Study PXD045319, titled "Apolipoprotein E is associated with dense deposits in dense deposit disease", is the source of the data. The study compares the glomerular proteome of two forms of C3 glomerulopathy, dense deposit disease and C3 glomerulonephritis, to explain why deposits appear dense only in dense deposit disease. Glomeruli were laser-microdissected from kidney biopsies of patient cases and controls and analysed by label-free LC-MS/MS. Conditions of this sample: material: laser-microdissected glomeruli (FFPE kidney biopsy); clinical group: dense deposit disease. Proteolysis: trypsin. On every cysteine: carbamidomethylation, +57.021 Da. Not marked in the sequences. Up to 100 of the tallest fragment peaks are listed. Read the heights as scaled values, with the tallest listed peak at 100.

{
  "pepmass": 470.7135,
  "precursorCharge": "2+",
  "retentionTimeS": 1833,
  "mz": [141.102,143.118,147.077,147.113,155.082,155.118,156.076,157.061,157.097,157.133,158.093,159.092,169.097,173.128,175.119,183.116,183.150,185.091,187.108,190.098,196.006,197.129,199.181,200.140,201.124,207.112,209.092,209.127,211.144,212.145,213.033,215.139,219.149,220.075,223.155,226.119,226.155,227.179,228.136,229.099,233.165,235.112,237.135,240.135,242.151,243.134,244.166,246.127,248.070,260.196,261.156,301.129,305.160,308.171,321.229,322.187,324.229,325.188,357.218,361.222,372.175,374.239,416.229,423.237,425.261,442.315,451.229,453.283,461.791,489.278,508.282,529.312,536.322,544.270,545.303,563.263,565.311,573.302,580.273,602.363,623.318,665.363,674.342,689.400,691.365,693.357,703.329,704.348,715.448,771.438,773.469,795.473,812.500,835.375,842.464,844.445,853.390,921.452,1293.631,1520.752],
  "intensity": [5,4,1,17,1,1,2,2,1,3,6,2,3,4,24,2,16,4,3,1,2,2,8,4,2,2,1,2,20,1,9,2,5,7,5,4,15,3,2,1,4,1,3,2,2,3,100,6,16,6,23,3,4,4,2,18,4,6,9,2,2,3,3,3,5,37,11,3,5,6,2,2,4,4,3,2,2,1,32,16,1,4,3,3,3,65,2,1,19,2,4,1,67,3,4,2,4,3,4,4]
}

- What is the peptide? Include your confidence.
  - SCLEEFR: firm

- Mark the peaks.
  y1-17: 158.093
y1: 175.119
a2: 220.075
b2: 248.070
y2-17: 305.160
y2: 322.187
int. LEE: 372.175
y3: 451.229
y4: 580.273
y5: 693.357
y6-18: 835.375
y6: 853.390

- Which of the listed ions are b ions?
  b2.